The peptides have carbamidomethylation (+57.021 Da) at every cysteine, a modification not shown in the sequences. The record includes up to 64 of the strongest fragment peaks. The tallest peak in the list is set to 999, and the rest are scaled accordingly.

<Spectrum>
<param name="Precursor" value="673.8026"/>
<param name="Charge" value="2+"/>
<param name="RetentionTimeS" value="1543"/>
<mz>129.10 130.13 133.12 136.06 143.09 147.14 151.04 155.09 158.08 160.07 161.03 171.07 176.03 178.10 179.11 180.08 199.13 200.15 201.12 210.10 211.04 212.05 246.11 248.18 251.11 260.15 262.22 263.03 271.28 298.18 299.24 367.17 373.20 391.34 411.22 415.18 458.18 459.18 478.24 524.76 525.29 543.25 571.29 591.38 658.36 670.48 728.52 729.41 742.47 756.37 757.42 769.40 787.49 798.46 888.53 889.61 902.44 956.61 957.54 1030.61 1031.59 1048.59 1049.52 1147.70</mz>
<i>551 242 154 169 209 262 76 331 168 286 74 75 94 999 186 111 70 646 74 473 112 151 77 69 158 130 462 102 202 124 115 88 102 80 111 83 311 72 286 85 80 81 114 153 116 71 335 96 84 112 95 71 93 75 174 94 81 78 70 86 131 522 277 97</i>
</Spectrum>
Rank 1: AGAVCCHLSEDK
Posterior probability: 0.90
Calculated monoisotopic mass: 1345.5755 Da
Error: +11.3 ppm
Cleavages seen: 10 of 11
Measured neutral mass: 1345.591 Da
What each peak is:
  200.15 b(3)+
  129.10 b(2)+
  1048.59 y(8)+
  262.22 y(2)+
  728.52 y(6)+
  478.24 y(4)+
  1049.52 y(8)+ M+1
  147.14 y(1)+
  271.28 a(4)+
  888.53 y(7)+
  591.38 y(5)+
  299.24 b(4)+
  756.37 b(7)+
  373.20 y(3)-H2O+
  1147.70 y(9)+
  729.41 y(6)+ M+1
  889.61 y(7)+ M+1
  524.76 y(8)++
  543.25 b(10)++
  391.34 y(3)+
  956.61 b(9)+

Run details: Digest: trypsin. MS2 fragmentation method: HCD. The fragment scans are low resolution (about ±0.5 m/z).